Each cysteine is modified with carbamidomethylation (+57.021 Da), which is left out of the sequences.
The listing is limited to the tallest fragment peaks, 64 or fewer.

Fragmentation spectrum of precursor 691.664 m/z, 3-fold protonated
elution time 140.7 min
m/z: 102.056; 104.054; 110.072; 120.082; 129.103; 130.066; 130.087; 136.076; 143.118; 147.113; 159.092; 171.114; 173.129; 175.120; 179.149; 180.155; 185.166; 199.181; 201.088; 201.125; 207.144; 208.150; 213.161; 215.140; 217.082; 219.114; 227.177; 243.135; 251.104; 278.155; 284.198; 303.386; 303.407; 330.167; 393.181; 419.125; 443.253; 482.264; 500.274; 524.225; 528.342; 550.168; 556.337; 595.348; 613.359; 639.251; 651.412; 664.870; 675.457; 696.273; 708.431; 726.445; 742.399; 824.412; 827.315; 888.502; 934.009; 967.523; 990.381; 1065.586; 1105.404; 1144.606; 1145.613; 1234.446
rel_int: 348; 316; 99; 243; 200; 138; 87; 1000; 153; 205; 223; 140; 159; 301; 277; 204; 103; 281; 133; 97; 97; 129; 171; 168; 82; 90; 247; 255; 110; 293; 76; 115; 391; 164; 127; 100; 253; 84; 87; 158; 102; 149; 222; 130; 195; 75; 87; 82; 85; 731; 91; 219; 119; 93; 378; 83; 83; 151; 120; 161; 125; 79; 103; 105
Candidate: ILTDILGIEDYMGDMDMK (prob. 0.99)
Modified residues: none
Elemental formula: C89H145N19O31S3
Backbone bonds with an ion: 14 of 17
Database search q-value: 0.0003
From protein: polyribonucleotide nucleotidyltransferase (PNPase, Q5U1D1)
Taxon: Drosophila melanogaster
Observed mass: 2071.970 Da
Residues the ladder does not order: T3-D4, L6-G7
Assignments: {"136.076": "immonium Y", "696.273": "y6", "827.315": "y7", "102.056": "immonium E", "104.054": "immonium M", "278.155": "y2", "199.181": "a2", "243.135": "IE internal", "443.253": "b4", "227.177": "b2", "556.337": "b5", "726.445": "b7", "147.113": "y1", "129.103": "y1-H2O", "215.140": "LT internal", "330.167": "LTD internal", "1065.586": "b10-H2O", "524.225": "y4", "143.118": "LG-CO internal", "171.114": "LG internal", "393.181": "y3", "1105.404": "y9", "990.381": "y8", "1234.446": "y10", "528.342": "a5", "419.125": "GDMD internal", "708.431": "b7-H2O", "651.412": "b6-H2O", "130.087": "y1-NH3", "217.082": "TD internal", "284.198": "ILG internal", "639.251": "y5"}

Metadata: Origin (species): Drosophila melanogaster. The sample was digested using trypsin. Tandem mass spectra were obtained by HCD.